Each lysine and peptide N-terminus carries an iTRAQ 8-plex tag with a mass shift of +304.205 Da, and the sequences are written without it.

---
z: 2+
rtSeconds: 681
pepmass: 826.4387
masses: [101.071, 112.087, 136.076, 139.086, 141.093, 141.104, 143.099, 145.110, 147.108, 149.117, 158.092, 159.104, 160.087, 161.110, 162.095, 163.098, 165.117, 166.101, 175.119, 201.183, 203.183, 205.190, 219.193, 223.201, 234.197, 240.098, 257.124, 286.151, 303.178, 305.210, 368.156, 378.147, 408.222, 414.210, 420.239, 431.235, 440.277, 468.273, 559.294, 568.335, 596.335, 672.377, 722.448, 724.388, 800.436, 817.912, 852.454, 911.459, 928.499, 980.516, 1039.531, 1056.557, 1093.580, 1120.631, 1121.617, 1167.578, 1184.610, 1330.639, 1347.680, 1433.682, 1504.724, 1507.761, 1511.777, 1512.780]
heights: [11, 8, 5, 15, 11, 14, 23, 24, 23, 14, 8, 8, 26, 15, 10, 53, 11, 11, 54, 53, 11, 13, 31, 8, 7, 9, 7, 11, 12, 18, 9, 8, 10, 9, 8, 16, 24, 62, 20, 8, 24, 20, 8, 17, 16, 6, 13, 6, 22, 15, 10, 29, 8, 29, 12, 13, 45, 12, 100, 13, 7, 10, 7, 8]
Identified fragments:
  175.119 y1 +R
  303.178 y2 +Q
  431.235 y3 +Q
  559.294 y4 +Q
  672.377 y5 +L
  800.436 y6 +Q
  928.499 y7 +Q
  1056.557 y8 +Q
  1184.610 y9 +Q
  468.273 b1 +Y
  596.335 b2 +Q
  724.388 b3 +Q
  852.454 b4 +Q
  980.516 b5 +Q
  1093.580 b6 +L
  158.092 y1-NH3
  286.151 y2-NH3
  414.210 y3-NH3
  911.459 y7-NH3
  1039.531 y8-NH3
  1167.578 y9-NH3
  440.277 a1
  568.335 a2
  257.124 int. QQ
  101.071 imm Q
  112.087 imm R-NH3
  136.076 imm Y
  305.210 whole tag
Potential peptides: {"YQQQQLQQQR": 0.90}
Mods: only the fixed ones; Calculated mass: 1650.8745 Da; Explained intensity: 45%; Bonds covered: 9 of 9; Protein: Tetratricopeptide repeat protein 9A (A0A3Q1FCV9); Protein positions: 50-59; Observed mass: 1650.863 Da; Stretches of unproven order: none

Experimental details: Source organism: Acanthochromis polyacanthus. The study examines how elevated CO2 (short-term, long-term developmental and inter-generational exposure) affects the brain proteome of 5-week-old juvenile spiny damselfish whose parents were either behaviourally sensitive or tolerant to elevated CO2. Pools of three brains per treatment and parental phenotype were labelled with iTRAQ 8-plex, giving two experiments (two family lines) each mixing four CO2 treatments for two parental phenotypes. Recorded for this sample: material: whole brain; time: juvenile, 5 weeks old; extract: protein, tryptic peptides, SCX fractionated; mixed channels: control and elevated CO2 (short-term, long-term, inter-generational) for sensitive and tolerant parental phenotypes. Protease used: trypsin. Note that the instrument was Q Exactive HF.